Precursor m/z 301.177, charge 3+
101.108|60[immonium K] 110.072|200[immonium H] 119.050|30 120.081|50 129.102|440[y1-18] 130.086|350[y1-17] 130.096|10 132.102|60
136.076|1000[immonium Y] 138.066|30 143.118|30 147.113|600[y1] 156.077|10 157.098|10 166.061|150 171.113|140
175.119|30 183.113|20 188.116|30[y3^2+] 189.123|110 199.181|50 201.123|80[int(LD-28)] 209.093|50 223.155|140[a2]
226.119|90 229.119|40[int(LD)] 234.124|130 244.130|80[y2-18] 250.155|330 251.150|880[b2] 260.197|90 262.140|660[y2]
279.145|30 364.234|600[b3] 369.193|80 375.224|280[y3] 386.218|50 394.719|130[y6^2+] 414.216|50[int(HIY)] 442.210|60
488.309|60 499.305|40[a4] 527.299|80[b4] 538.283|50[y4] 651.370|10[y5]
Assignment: IHIYLDK (almost certain)
Modified residues: none
Molecular formula: C43H68N10O11
Theoretical neutral mass: 900.5069 Da
Backbone bonds with an ion: 6 of 6
From protein: RNA-binding protein EWS (Ewsr1, Q61545)
Organism: Mus musculus
Neutral mass: 900.509 Da
Order not fixed by the main ion series: none

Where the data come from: The material is from Mus musculus. Experimental condition: material: brain. Digestion protease: trypsin. Data acquired on Q Exactive.